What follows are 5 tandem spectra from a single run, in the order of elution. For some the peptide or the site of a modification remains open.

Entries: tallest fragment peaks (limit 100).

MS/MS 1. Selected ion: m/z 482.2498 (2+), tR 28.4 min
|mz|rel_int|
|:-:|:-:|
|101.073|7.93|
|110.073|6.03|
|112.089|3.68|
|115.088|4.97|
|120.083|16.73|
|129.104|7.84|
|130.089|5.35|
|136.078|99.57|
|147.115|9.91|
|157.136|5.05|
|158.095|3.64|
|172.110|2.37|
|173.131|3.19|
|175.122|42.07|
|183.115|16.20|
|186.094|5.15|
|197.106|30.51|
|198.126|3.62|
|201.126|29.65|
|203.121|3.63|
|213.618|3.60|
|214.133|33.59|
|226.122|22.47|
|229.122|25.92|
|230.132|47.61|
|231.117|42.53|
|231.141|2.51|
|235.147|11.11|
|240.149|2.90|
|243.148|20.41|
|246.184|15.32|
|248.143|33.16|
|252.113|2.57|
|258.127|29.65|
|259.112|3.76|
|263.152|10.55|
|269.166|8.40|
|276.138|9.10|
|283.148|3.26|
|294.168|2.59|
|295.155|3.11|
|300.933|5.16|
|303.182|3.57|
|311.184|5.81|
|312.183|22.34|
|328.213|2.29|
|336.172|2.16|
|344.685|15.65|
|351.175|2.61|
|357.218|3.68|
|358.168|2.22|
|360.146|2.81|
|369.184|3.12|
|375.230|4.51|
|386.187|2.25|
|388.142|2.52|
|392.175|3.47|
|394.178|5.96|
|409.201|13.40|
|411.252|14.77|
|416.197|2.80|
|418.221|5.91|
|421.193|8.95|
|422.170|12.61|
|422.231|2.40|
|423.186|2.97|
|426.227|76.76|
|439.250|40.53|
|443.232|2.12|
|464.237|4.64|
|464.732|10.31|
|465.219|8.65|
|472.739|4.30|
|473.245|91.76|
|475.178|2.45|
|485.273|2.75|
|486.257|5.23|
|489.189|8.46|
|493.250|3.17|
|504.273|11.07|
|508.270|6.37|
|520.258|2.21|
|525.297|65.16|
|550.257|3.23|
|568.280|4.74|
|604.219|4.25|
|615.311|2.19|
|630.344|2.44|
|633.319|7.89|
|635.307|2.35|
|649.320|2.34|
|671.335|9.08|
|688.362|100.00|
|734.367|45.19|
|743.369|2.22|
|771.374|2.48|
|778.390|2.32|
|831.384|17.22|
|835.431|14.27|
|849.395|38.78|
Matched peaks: 175.122 (y1 +R) | 312.183 (y2 +H) | 426.227 (y3 +N) | 525.297 (y4 +V) | 263.152 (y4^2) | 688.362 (y5 +Y) | 344.685 (y5^2) | 835.431 (y6 +F) | 418.221 (y6^2) | 276.138 (b2 +QF) | 158.095 (y1-NH3) | 295.155 (y2-NH3) | 409.201 (y3-NH3) | 508.270 (y4-NH3) | 671.335 (y5-NH3) | 336.172 (y5-NH3^2) | 258.127 (b2-H2O) | 259.112 (b2-NH3) | 421.193 (b3-H2O) | 520.258 (b4-H2O) | 771.374 (b6-H2O) | 386.187 (b6-H2O^2) | 101.073 (a1) | 248.143 (a2) | 473.245 (p-H2O^2) | 252.113 (NH internal) | 110.073 (imm(H)) | 112.089 (imm(R-NH3)) | 120.083 (imm(F)) | 136.078 (imm(Y))
Call: QFYVNHR - 99%
Modified residues: none; Elemental formula: C44H62N14O11; Theoretical neutral mass: 962.4722 Da; Source protein: Small ribosomal subunit protein uS2 (rpsB, A0A1D2K665)

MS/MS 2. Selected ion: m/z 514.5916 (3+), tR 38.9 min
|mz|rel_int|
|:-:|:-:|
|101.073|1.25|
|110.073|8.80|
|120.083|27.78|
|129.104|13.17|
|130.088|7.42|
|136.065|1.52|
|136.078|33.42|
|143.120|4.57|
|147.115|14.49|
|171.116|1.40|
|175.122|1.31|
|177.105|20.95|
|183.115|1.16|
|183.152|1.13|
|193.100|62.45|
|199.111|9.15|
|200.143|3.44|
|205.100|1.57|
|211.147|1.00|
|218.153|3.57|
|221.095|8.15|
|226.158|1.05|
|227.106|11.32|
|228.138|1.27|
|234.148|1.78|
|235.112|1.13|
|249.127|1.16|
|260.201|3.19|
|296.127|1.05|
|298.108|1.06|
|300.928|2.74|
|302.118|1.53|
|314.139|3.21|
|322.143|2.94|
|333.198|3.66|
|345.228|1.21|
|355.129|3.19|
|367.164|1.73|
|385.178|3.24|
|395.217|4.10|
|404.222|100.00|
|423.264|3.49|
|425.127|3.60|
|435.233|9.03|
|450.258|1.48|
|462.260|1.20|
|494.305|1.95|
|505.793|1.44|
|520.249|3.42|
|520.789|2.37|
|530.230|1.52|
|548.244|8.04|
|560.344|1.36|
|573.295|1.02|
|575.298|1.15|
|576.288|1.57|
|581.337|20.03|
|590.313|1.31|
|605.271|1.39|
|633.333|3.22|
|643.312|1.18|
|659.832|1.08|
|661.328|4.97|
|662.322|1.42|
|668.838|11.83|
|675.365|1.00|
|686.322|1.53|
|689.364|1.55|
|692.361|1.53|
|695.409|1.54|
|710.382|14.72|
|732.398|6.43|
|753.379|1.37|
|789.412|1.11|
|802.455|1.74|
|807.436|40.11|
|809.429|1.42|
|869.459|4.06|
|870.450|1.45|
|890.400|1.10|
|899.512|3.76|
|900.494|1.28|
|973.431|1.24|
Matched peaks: -
Call: no peptide assigned

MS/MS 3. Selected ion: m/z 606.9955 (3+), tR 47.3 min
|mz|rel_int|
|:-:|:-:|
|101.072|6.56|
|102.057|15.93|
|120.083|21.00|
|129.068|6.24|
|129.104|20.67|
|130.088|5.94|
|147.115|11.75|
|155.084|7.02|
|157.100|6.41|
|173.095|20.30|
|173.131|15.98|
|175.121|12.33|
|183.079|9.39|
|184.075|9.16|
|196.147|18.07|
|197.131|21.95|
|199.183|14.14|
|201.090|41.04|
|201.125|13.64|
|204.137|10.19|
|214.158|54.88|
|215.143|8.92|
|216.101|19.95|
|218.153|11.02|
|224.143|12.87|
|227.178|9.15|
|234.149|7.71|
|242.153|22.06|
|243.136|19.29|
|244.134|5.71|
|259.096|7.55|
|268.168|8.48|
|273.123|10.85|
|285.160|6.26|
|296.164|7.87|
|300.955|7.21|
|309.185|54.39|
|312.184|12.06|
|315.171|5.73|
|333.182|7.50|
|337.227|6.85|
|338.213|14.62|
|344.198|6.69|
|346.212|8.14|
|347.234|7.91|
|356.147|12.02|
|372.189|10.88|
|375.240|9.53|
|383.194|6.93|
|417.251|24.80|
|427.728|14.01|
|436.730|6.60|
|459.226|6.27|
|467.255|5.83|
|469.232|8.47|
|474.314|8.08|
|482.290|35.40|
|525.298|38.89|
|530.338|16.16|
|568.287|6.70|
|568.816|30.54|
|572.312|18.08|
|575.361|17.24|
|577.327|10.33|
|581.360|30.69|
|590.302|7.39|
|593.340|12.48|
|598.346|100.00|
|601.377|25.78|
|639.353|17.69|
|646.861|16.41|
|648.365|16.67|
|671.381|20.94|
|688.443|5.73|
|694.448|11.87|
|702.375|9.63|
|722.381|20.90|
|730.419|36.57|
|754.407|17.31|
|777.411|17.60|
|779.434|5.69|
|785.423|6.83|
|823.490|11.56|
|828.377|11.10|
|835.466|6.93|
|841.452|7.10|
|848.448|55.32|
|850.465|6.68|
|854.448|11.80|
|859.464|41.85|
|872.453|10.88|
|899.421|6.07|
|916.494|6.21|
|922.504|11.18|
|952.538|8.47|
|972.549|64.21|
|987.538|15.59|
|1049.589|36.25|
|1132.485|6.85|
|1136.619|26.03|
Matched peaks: 147.115 (y1 +K) | 234.149 (y2 +S) | 347.234 (y3 +L) | 577.327 (y5 +TE) | 648.365 (y6 +A) | 777.411 (y7 +E) | 848.448 (y8 +A) | 344.198 (b3 +NKT) | 459.226 (b4 +D) | 572.312 (b5 +L) | 671.381 (b6 +V) | 785.423 (b7 +N) | 872.453 (b8 +S) | 436.730 (b8^2) | 129.104 (y1-H2O) | 130.088 (y1-NH3) | 854.448 (b8-H2O) | 427.728 (b8-H2O^2) | 102.057 (imm(E))
Call: NKTDLVNSVAEATELSK - 90%
Modified residues: none; Elemental formula: C76H131N21O30; Theoretical neutral mass: 1817.9371 Da; Source protein: HU family DNA-binding protein (hbs, A0A1D2JWY2)

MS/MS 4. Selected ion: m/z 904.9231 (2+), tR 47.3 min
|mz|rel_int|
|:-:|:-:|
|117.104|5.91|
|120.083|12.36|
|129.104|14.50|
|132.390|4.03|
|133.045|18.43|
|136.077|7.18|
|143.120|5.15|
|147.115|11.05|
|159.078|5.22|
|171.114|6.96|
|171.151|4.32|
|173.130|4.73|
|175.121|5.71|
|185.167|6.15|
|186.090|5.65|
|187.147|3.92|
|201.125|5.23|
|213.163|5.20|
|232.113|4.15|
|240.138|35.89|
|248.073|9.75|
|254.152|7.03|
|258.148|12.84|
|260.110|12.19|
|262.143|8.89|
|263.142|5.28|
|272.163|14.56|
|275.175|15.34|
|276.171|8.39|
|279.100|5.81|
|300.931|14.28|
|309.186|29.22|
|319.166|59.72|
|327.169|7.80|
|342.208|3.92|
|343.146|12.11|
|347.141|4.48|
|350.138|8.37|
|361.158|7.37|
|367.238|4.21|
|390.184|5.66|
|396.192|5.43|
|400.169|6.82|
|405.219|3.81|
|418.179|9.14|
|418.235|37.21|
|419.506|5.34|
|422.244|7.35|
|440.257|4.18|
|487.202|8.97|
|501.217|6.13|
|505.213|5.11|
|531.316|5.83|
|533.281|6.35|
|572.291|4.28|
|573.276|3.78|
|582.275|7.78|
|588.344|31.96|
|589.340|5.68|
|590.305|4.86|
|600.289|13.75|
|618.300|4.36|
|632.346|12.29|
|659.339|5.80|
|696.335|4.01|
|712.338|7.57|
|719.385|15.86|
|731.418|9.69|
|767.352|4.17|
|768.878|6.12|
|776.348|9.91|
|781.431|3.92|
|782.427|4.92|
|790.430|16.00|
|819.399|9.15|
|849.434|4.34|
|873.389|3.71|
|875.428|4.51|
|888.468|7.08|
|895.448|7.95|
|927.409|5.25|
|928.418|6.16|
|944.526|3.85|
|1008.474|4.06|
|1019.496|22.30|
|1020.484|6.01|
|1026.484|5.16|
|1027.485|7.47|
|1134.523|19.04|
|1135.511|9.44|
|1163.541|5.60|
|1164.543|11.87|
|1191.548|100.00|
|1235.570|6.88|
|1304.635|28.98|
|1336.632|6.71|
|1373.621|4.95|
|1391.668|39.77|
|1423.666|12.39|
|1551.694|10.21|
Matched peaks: 147.115 (y1 +K) | 262.143 (y2 +D) | 319.166 (y3 +G) | 418.235 (y4 +V) | 531.316 (y5 +L) | 588.344 (y6 +G) | 719.385 (y7 +M) | 790.430 (y8 +A) | 1019.496 (y10 +ND) | 1134.523 (y11 +D) | 1191.548 (y12 +G) | 1304.635 (y13 +L) | 1391.668 (y14 +S) | 696.335 (y14^2) | 1551.694 (y15 +C[+57.0215]) | 776.348 (y15^2) | 159.078 (b2 +GT) | 258.148 (b3 +V) | 418.179 (b4 +C[+57.0215]) | 505.213 (b5 +S) | 618.300 (b6 +L) | 129.104 (y1-H2O) | 767.352 (y15-H2O^2) | 240.138 (b3-H2O) | 400.169 (b4-H2O) | 487.202 (b5-H2O) | 600.289 (b6-H2O) | 390.184 (a4) | 590.305 (a6) | 143.120 (LG-CO internal) | 171.114 (LG internal) | 173.130 (TV-CO internal) | 185.167 (LV-CO internal) | 201.125 (TV internal) | 213.163 (LV internal) | 232.113 (VC[+57.0215]-CO internal) | 248.073 (C[+57.0215]S internal) | 260.110 (VC[+57.0215] internal) | 343.146 (TVC[+57.0215]-H2O internal) | 347.141 (VC[+57.0215]S internal) | 361.158 (TVC[+57.0215] internal) | 133.045 (imm(C(cam)))
Call: GTVC[+57.0215]SLGDNDAMGLVGDK - 99%
Modified residues: carbamidomethylation on C4; Elemental formula: C72H121N21O29S2; Theoretical neutral mass: 1807.8080 Da

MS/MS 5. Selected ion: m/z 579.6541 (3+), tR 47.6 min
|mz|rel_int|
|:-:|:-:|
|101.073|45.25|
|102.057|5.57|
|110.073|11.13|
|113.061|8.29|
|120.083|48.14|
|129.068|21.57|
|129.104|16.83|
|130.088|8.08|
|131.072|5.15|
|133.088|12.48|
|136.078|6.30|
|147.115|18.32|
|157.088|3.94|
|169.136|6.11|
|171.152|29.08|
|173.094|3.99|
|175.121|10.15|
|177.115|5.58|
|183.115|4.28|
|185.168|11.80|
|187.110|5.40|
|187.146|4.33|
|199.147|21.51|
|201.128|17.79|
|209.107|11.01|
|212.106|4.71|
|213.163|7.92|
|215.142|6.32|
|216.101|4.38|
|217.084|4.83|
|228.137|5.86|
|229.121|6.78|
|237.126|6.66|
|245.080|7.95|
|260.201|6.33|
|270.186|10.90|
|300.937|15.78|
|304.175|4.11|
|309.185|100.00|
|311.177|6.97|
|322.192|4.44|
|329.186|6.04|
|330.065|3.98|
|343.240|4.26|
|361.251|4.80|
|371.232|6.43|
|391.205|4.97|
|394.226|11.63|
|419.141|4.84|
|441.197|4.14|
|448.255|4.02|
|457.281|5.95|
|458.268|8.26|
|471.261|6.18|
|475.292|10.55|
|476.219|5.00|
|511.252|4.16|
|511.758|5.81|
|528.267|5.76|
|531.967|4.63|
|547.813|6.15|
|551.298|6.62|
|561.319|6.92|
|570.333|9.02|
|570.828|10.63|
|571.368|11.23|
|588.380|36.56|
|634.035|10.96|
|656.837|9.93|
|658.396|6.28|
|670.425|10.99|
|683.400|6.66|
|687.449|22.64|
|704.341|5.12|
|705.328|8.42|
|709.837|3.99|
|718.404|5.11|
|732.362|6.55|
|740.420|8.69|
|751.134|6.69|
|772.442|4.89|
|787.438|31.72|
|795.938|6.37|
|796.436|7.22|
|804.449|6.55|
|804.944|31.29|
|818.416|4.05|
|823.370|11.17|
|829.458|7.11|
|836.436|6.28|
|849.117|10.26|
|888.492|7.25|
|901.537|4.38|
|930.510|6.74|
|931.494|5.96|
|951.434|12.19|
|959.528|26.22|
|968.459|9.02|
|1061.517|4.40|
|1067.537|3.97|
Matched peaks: -
Call: no confident match

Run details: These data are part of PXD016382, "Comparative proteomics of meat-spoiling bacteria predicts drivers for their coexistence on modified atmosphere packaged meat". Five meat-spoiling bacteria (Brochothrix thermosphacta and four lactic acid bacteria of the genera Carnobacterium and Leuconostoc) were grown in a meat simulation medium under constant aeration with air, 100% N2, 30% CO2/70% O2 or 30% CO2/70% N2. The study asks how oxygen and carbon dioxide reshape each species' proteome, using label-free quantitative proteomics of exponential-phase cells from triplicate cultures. Sample details: material: bacterial cells; medium: meat simulation medium; time: exponential growth phase. Proteins were subjected to digestion with trypsin. Instrument = Q Exactive HF-X; fragmentation = HCD.